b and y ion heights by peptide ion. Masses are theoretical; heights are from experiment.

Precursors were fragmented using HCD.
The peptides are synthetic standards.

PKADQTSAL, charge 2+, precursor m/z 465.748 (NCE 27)
> 132.102[90.3] y1
> 203.139[68.4] y2
> 226.155[17.0] b2
> 290.171[8.4] y3
> 297.192[5.1] b3
> 321.166[2.6] b6++
> 364.682[13.0] b7++
> 400.201[11.3] b8++
> 412.219[14.8] b4
> 519.277[1.6] y5
> 540.278[14.0] b5
> 641.325[23.1] b6
> 705.341[1.3] y7
> 728.357[60.3] b7
> 799.394[100.0] b8
> 833.436[6.5] y8

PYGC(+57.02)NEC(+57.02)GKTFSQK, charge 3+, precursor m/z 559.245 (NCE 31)
> 147.113[29.4] y1
> 261.123[20.4] b2
> 275.171[5.1] y2
> 318.145[6.3] b3
> 362.203[13.6] y3
> 478.175[4.1] b4
> 478.237[8.4] y8++
> 509.272[8.8] y4
> 542.758[2.9] y9++
> 584.232[3.7] b10++
> 592.218[3.5] b5
> 599.780[7.1] y10++
> 610.320[22.4] y5
> 679.795[13.7] y11++
> 701.282[2.2] b12++
> 708.306[100.0] y12++
> 721.261[8.3] b6
> 738.414[2.5] y6
> 765.311[4.1] b13++
> 789.837[82.1] y13++
> 795.436[14.2] y7
> 955.467[12.7] y8
> 1084.509[4.8] y9
> 1198.552[4.1] y10

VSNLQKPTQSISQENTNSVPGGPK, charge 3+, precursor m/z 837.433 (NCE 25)
> 147.113[1.2] y1
> 187.108[9.3] b2
> 228.134[2.9] y5++
> 244.166[4.3] y2
> 301.151[16.4] b3
> 301.187[2.6] y3
> 358.208[3.9] y4
> 414.235[11.5] b4
> 455.261[100.0] y5
> 542.293[19.3] b5
> 554.330[7.2] y6
> 598.835[2.2] b11++
> 614.302[5.1] y12++
> 641.362[11.9] y7
> 642.351[6.8] b12++
> 657.818[3.4] y13++
> 670.388[3.2] b6
> 706.381[2.2] b13++
> 755.405[18.7] y8
> 770.902[8.9] b14++
> 827.923[1.4] b15++
> 856.452[13.7] y9
> 868.489[2.1] b8
> 878.447[6.5] b16++
> 920.955[4.6] y18++
> 935.469[1.8] b17++
> 970.495[26.2] y10
> 978.985[2.4] b18++
> 985.003[2.9] y19++
> 996.547[4.3] b9
> 1049.032[2.5] y20++
> 1083.579[8.5] b10
> 1099.538[14.4] y11
> 1162.596[3.3] y22++
> 1196.663[10.9] b11
> 1227.596[4.5] y12
> 1283.695[3.8] b12
> 1314.628[12.2] y13
> 1411.754[2.3] b13
> 1540.797[1.9] b14

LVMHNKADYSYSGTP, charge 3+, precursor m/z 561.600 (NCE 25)
> 116.071[100.0] y1
> 213.160[15.0] b2
> 217.118[4.6] y2
> 455.234[5.9] b8++
> 481.259[1.9] b4
> 536.766[2.1] b9++
> 580.282[4.6] b10++
> 595.302[3.9] b5
> 661.814[9.9] b11++
> 705.330[8.9] b12++
> 733.840[23.4] b13++
> 784.364[25.1] b14++
> 785.354[7.7] y14++
> 909.461[1.9] b8
> 1072.524[1.7] b9

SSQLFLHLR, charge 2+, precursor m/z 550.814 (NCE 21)
> 175.071[9.3] b2
> 175.119[18.5] y1
> 288.203[23.9] y2
> 303.130[38.1] b3
> 343.211[1.2] y5++
> 399.753[5.1] y6++
> 416.214[37.4] b4
> 425.262[46.0] y3
> 463.782[55.0] y7++
> 507.298[23.2] y8++
> 538.346[65.6] y4
> 563.282[20.3] b5
> 676.366[9.8] b6
> 685.414[100.0] y5
> 798.498[56.1] y6
> 813.425[10.6] b7

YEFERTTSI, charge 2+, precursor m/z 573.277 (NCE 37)
> 132.102[12.1] y1
> 219.134[10.3] y2
> 293.113[20.8] b2
> 440.182[1.2] b3
> 577.330[13.9] y5
> 706.373[18.2] y6
> 725.325[2.4] b5
> 826.373[2.6] b6
> 853.441[100.0] y7
> 927.421[2.4] b7
> 982.484[35.6] y8
> 1014.453[2.4] b8

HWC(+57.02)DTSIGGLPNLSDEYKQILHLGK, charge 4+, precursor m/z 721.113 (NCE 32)
> 147.113[3.6] y1
> 159.113[1.2] y3++
> 204.134[4.3] y2
> 317.218[9.3] y3
> 324.146[7.8] b2
> 350.629[1.6] b5++
> 450.687[1.5] b7++
> 454.277[11.2] y4
> 479.198[7.0] b8++
> 484.176[2.8] b3
> 507.709[2.3] b9++
> 550.335[2.5] y9++
> 567.361[6.5] y5
> 585.653[24.4] y15+++
> 599.203[4.1] b4
> 614.856[2.0] y10++
> 680.445[3.4] y6
> 700.251[5.8] b5
> 715.886[7.1] y12++
> 772.428[7.7] y13++
> 787.283[23.7] b6
> 808.504[4.6] y7
> 829.449[10.8] y14++
> 877.975[100.0] y15++
> 900.367[4.3] b7
> 934.517[2.2] y16++
> 936.599[2.8] y8
> 963.028[6.0] y17++
> 991.539[24.3] y18++
> 1014.410[30.9] b9
> 1048.081[2.6] y19++
> 1099.662[2.0] y9
> 1127.494[7.4] b10
> 1343.732[2.5] y11
> 1430.764[3.5] y12

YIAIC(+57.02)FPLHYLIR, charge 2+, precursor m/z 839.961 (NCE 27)
> 175.119[8.9] y1
> 277.155[39.8] b2
> 288.203[3.4] y2
> 348.192[56.6] b3
> 401.287[6.8] y3
> 456.277[4.6] y7++
> 461.276[10.6] b4
> 529.811[6.0] y8++
> 564.350[4.1] y4
> 609.826[21.4] y9++
> 621.307[4.7] b5
> 666.368[26.2] y10++
> 701.409[11.3] y5
> 701.887[66.7] y11++
> 758.429[7.9] y12++
> 768.375[4.3] b6
> 814.493[3.7] y6
> 911.546[82.5] y7
> 1058.615[48.8] y8
> 1115.571[4.0] b9
> 1218.645[100.0] y9
> 1278.634[2.2] b10
> 1331.729[22.4] y10
> 1391.718[3.5] b11
> 1402.766[43.0] y11
> 1504.802[5.3] b12

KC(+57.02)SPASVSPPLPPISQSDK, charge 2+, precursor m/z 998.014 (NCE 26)
> 262.140[3.1] y2
> 289.133[3.0] b2
> 349.172[3.8] y3
> 376.165[17.2] b3
> 477.230[2.7] y4
> 544.255[11.1] b5
> 564.262[14.8] y5
> 631.287[3.2] b6
> 730.355[45.6] b7
> 774.399[3.2] y7
> 810.436[9.7] y16++
> 817.387[70.1] b8
> 853.952[5.7] y17++
> 871.452[100.0] y8
> 924.962[18.1] b18++
> 933.967[18.3] y18++
> 1081.589[3.7] y10
> 1124.577[78.8] b11
> 1178.642[80.0] y11
> 1265.674[52.4] y12
> 1364.742[4.4] y13
> 1619.864[4.1] y16

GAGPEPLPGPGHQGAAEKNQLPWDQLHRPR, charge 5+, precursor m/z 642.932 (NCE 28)
> 129.066[7.8] b2
> 175.119[1.7] y1
> 186.087[4.7] b3
> 272.172[3.3] y2
> 283.140[2.1] b4
> 402.216[2.6] y9+++
> 403.741[18.8] y6++
> 412.183[5.0] b5
> 554.294[3.0] y8++
> 563.310[2.5] y13+++
> 602.820[65.9] y9++
> 606.324[8.4] y14+++
> 622.320[2.3] b7
> 659.362[14.5] y10++
> 672.689[7.4] y17+++
> 715.375[7.9] y18+++
> 723.392[10.8] y11++
> 761.061[3.9] y19+++
> 762.365[1.5] b17++
> 780.069[2.6] y20+++
> 780.413[21.6] y12++
> 806.474[2.1] y6
> 812.419[13.7] y21+++
> 826.413[2.8] b18++
> 831.427[15.5] y22+++
> 844.461[4.5] y13++
> 863.778[100.0] y23+++
> 901.472[4.7] y24+++
> 908.982[1.7] y14++
> 933.823[2.5] y25+++
> 944.500[1.6] y15++
> 980.019[1.5] y16++
> 1008.530[6.2] y17++
> 1072.559[3.1] y18++

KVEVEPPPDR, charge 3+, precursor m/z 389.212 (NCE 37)
> 175.119[100.0] y1
> 228.171[7.4] b2
> 242.629[19.6] y4++
> 290.146[7.3] y2
> 291.156[7.0] y5++
> 357.213[16.1] b3
> 387.199[77.7] y3
> 456.282[23.2] b4
> 484.251[66.7] y4
> 581.304[25.6] y5
> 585.324[14.5] b5
> 682.377[2.3] b6

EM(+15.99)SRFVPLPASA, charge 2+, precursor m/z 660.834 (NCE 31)
> 177.087[17.7] y2
> 248.124[3.8] y3
> 277.085[0.5] b2
> 345.177[60.8] y4
> 383.681[6.1] b6++
> 432.208[15.6] b7++
> 458.261[1.5] y5
> 488.750[6.6] b8++
> 520.218[1.7] b4
> 537.276[8.1] b9++
> 555.314[5.1] y6
> 572.795[1.2] b10++
> 616.311[0.6] b11++
> 667.287[2.5] b5
> 766.355[30.9] b6
> 863.408[2.8] b7
> 976.492[100.0] b8
> 1044.584[0.8] y10
> 1144.582[5.6] b10

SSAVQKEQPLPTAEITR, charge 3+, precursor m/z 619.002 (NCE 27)
> 175.071[4.2] b2
> 175.119[4.3] y1
> 246.108[5.6] b3
> 345.177[5.4] b4
> 394.219[27.5] y7++
> 429.719[11.1] b8++
> 473.235[3.8] b5
> 478.246[15.7] b9++
> 499.287[2.2] y9++
> 518.293[1.9] y4
> 534.788[5.1] b10++
> 583.314[1.8] b11++
> 589.330[3.1] y5
> 690.378[5.9] y6
> 730.373[5.6] b7
> 755.915[2.4] y13++
> 787.431[100.0] y7
> 805.449[2.1] y14++
> 840.968[3.7] y15++
> 858.432[21.3] b8
> 997.568[5.2] y9
> 1068.568[5.7] b10

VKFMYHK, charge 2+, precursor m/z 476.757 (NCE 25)
> 147.113[21.8] y1
> 228.171[16.1] b2
> 284.172[3.2] y2
> 427.223[41.0] y6++
> 578.276[11.8] y4
> 725.344[100.0] y5
> 806.402[5.1] b6
> 853.439[6.5] y6